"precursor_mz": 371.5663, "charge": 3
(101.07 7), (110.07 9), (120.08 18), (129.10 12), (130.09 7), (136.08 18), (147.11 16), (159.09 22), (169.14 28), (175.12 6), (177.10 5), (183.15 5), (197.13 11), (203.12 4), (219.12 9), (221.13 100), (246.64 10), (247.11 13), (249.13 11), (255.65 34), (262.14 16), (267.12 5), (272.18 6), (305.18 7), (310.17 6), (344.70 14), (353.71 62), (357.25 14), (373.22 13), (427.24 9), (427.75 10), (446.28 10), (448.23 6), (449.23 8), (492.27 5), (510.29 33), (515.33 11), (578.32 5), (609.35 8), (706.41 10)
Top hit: LKEGAVSAPIK, probability 0.90
Modifications: none
Theoretical neutral mass: 1111.6601 Da
Precursor mass error: +15.2 ppm
Share of listed intensity explained: 11%
Bond coverage: 4 of 10
Taxon: Brochothrix thermosphacta
Precursor neutral mass: 1111.677 Da
Interpreted peaks:
(101.07 7) [n/a], (110.07 9) [n/a], (120.08 18) [n/a], (129.10 12) [n/a], (130.09 7) [y1-NH3+], (136.08 18) [n/a], (147.11 16) [y1+], (159.09 22) [n/a], (169.14 28) [n/a], (175.12 6) [n/a], (177.10 5) [n/a], (183.15 5) [n/a], (197.13 11) [n/a], (203.12 4) [n/a], (219.12 9) [n/a], (221.13 100) [n/a], (246.64 10) [n/a], (247.11 13) [n/a], (249.13 11) [n/a], (255.65 34) [n/a], (262.14 16) [n/a], (267.12 5) [n/a], (272.18 6) [n/a], (305.18 7) [n/a], (310.17 6) [n/a], (344.70 14) [n/a], (353.71 62) [n/a], (357.25 14) [y3+], (373.22 13) [n/a], (427.24 9) [b9++], (427.75 10) [b9++ isotope], (446.28 10) [n/a], (448.23 6) [n/a], (449.23 8) [n/a], (492.27 5) [n/a], (510.29 33) [n/a], (515.33 11) [y5+], (578.32 5) [n/a], (609.35 8) [n/a], (706.41 10) [n/a]

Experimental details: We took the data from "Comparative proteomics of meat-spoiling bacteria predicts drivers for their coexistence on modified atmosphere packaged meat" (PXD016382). Conditions of this sample: material: bacterial cells; medium: meat simulation medium; time: exponential growth phase. Enzymatic digestion was performed using trypsin. The spectra come from Q Exactive HF-X, and fragmentation was by HCD.